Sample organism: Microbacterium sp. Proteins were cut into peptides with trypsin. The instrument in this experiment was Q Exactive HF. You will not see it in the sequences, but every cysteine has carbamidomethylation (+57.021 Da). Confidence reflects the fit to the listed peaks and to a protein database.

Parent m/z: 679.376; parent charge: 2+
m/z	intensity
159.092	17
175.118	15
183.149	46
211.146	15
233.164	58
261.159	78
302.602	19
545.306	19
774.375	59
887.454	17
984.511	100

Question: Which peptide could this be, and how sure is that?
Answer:
  LFLPIGGDAGLER, 0.99

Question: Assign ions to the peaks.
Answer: y1 175.118 | a2 233.164 | b2 261.159 | y5 545.306 | y8 774.375 | y9 887.454 | y10 984.511

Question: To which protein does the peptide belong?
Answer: Siderophore-interacting protein (PWF71_02595, A0AAJ5VCC0, Microbacterium maritypicum), residues 53 to 65 (shared; other genes: 2).

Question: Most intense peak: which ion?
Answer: The ion y10 gives the peak at m/z 984.511; it corresponds to the last 10 residues (PIGGDAGLER), charge 1+.

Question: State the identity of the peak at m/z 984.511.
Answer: The ion observed at m/z 984.511 is y10. It represents the last 10 residues (PIGGDAGLER), charge 1+.